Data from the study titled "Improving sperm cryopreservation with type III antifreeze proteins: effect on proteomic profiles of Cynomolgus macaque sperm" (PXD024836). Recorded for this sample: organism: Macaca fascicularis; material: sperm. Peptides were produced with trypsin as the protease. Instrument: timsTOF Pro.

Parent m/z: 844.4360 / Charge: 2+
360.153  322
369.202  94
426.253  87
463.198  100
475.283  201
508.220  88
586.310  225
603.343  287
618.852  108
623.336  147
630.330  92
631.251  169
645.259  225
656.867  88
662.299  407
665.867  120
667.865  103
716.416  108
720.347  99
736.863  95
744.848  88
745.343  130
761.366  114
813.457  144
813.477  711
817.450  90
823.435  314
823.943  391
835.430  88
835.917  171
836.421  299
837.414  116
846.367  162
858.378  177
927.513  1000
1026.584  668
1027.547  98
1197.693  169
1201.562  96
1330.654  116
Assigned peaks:
y9 927.513
y8 813.477
y10 1026.584
b5 662.299
b3 360.153
p-NH3++ isotope 836.421
y6 603.343
y6-NH3 586.310
b5-NH3 645.259
y5 475.283
b7-NH3 858.378
p-NH3++ 835.917
y11 1197.693
b6 761.366
y7 716.416
p-H2O++ 835.430
Rank 1: MLDMK(carb)VNPIQGLASK (0.90)
Error: -13.2 ppm
Intensity explained: 62%
Precursor neutral mass: 1686.857 Da
Stretches of unproven order: M1-D3, G11-K15